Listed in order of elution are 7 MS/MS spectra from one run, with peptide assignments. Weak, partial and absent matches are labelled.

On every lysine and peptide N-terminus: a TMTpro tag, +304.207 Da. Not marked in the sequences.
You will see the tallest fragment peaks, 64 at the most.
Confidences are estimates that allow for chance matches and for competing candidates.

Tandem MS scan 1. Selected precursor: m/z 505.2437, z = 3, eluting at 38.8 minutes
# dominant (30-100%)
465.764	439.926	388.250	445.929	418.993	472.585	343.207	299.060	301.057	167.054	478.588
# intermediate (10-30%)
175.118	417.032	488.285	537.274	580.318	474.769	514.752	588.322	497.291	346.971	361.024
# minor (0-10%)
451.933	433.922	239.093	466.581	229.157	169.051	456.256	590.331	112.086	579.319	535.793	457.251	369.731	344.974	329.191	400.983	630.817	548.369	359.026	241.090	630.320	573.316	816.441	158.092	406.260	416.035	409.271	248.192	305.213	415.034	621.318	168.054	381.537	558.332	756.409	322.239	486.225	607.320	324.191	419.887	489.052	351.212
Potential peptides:
  T(+79.97)PPRPAS(+79.97)PAR | doubtful, 35%
Observed mass: 1512.709 Da
Identified fragments:
y9-H3PO4^2 465.76
parent-H3PO4^3 472.59
y3 343.21
y1 175.12
b7-H3PO4^2 537.27
y6-H3PO4 580.32
y9^2 514.75
imm R-NH3 112.09
b4-H3PO4^2 369.73
y1-NH3 158.09
whole tag 305.21
b9-H3PO4^2 621.32
b1 486.23
int PPR 351.21

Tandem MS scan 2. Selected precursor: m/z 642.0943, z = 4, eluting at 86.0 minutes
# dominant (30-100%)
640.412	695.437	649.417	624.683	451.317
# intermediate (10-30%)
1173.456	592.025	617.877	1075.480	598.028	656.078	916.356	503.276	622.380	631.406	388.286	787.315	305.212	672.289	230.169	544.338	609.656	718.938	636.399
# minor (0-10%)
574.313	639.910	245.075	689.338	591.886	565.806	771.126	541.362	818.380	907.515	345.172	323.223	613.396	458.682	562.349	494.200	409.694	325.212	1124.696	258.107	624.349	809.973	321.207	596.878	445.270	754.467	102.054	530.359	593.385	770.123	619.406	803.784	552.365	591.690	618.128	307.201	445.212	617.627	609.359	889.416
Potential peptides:
  S(+79.97)AEDEAADLPTKPTK | confident, 98%
Calculated monoisotopic mass: 2564.3557 Da
Mass error: -2.9 ppm
Cleavages seen: 11 of 14
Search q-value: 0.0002
Observed mass: 2564.348 Da
Identified fragments:
y6^2 640.41
y3 649.42
y1 451.32
b8 1173.46
b8-H3PO4 1075.48
b5 916.36
y3-H2O 631.41
b4 787.32
whole tag 305.21
b3 672.29
b3-H3PO4 574.31
int ED 245.08
b4-H3PO4 689.34
y5^2 591.89
y4^2 541.36
b5-H3PO4 818.38
y3^2 325.21
int AAD 258.11
b2-H3PO4 445.27
y8^2 754.47
imm E 102.05
int KP 530.36
y2 552.37
b6-H3PO4 889.42

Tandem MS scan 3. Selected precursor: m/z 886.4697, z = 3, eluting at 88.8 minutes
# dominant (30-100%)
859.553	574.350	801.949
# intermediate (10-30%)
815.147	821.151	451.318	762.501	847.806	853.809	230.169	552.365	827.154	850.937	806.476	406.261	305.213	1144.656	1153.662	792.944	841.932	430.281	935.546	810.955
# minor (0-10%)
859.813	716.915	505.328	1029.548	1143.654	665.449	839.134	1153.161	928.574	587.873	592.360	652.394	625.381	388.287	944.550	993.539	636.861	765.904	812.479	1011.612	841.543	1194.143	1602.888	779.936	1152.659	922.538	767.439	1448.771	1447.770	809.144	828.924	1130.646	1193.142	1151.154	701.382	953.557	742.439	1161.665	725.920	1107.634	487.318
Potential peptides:
  TVS(+79.97)PAKEETS(+79.97)PPLTK | confident, 99%
Calculated monoisotopic mass: 2656.3948 Da
Mass error: -2.8 ppm
Cleavages seen: 11 of 14
Observed mass: 2656.387 Da
Identified fragments:
y5 859.55
b3-H3PO4 574.35
y1 451.32
y4 762.50
parent-H3PO4^3 853.81
y2 552.37
b10-H3PO4^2 850.94
b1 406.26
whole tag 305.21
y5^2 430.28
b8-H3PO4^2 716.92
b2 505.33
y3 665.45
y6-H3PO4 928.57
b6-H3PO4^2 587.87
b7-H3PO4^2 652.39
y12-H3PO4^2 944.55
y12^2 993.54
b6^2 636.86
b8^2 765.90
y5-H2O 841.54
b9-H3PO4^2 767.44
b7^2 701.38
b5-H3PO4 742.44
b2-H2O 487.32

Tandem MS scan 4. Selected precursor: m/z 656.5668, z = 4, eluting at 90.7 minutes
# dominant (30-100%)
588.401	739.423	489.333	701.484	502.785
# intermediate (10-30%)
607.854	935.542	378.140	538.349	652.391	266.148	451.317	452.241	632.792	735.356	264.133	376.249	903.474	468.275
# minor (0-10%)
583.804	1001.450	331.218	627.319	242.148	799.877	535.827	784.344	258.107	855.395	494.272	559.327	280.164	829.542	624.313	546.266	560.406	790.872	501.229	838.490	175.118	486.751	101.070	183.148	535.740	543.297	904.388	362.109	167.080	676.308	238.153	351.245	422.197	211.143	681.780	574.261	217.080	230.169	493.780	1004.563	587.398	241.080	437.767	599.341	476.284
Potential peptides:
  ALVIQESESPPS(+79.97)PPPS(+79.97)PDRR | confident, 99%
Calculated monoisotopic mass: 2622.2417 Da
Mass error: -1.4 ppm
Cleavages seen: 10 of 19
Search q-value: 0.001
Observed mass: 2622.238 Da
Identified fragments:
b3 588.40
b2 489.33
b4 701.48
y8-H3PO4^2 452.24
y11-H3PO4^2 632.79
b1 376.25
y8-H3PO4 903.47
y8 1001.45
y2 331.22
int IQ 242.15
y14-H3PO4^2 784.34
int QE 258.11
b5 829.54
a3 560.41
y8^2 501.23
y1 175.12
imm Q 101.07
y9-H3PO4^2 535.74
y4 543.30
int PPS(+79.97) 362.11
y12-H3PO4^2 676.31
y11^2 681.78
int ES 217.08

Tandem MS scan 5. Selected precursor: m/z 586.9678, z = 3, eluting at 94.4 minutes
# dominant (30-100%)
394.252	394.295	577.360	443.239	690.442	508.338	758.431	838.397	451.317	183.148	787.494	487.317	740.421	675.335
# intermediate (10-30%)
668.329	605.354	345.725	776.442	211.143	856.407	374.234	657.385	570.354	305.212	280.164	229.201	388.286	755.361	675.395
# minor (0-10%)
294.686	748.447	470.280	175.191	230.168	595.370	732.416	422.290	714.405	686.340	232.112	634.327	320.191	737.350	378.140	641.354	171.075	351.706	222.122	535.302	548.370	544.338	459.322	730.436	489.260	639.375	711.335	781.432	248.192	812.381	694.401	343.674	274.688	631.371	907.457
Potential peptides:
  S(+79.97)ITSTPLS(+79.97)GK | confident, 99%
Calculated monoisotopic mass: 1757.8863 Da
Mass error: -2.7 ppm
Cleavages seen: 5 of 9
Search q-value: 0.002
Observed mass: 1757.882 Da
Identified fragments:
y5-H3PO4^2 394.25
y3-H3PO4 577.36
y5^2 443.24
y4-H3PO4 690.44
y2 508.34
y1 451.32
int PL-CO 183.15
y5-H3PO4 787.49
b2-H3PO4 487.32
y3 675.34
b3-H2O 668.33
y4-H3PO4^2 345.73
b5-H3PO4 776.44
int PL 211.14
b5-H2O 856.41
whole tag 305.21
b4-H2O 755.36
b4-H3PO4 675.40
b3 686.34
int PLS(+79.97) 378.14

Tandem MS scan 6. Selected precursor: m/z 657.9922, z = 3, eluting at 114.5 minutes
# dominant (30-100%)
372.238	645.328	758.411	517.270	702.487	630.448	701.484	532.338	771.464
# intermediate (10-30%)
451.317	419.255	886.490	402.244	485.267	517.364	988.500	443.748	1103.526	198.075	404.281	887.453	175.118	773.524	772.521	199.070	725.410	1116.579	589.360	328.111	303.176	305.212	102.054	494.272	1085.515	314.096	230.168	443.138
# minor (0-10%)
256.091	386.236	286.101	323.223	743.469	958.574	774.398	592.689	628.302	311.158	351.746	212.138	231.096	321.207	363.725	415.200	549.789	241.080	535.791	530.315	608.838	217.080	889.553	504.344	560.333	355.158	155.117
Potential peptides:
  HQESTTDPGS(+79.97)PK | tentative, 40%
Observed mass: 1970.955 Da
Identified fragments:
y5-H3PO4 771.46
y1 451.32
y6-H3PO4 886.49
b6 988.50
y6-H3PO4^2 443.75
b7 1103.53
b5 887.45
whole tag 305.21
imm E 102.05
y7-H3PO4^2 494.27
y7 1085.52
y5-H3PO4^2 386.24
y9-H2O^2 628.30

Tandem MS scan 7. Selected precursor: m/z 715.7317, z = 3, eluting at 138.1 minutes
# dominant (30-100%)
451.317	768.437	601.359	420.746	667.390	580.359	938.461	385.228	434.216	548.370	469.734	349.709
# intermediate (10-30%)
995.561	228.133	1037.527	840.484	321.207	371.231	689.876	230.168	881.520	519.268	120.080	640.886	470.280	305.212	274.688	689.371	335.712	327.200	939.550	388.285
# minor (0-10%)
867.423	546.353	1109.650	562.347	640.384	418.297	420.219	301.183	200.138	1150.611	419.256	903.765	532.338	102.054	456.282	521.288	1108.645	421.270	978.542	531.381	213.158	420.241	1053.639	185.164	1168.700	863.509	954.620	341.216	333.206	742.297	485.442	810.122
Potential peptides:
  NLS(+79.97)PAAVINLTSEK | confident, 99%
Calculated monoisotopic mass: 2144.1739 Da
Mass error: -0.3 ppm
Cleavages seen: 11 of 13
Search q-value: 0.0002
Observed mass: 2144.173 Da
Identified fragments:
y1 451.32
y4 768.44
b3-H3PO4 601.36
y3 667.39
y2 580.36
b6 938.46
y6 995.56
int IN 228.13
b7 1037.53
b6-H3PO4 840.48
y5 881.52
whole tag 305.21
int VIN 327.20
b7-H3PO4 939.55
b5 867.42
y2-H2O 562.35
int IN-CO 200.14
b8 1150.61
b1 419.26
b2 532.34
imm E 102.05
y7 1108.65
y6-NH3 978.54
int VI 213.16
int VI-CO 185.16
y5-H2O 863.51
int INL 341.22

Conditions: Experimental condition: fraction: 5. The sample was digested using trypsin. Ions fragmented via HCD.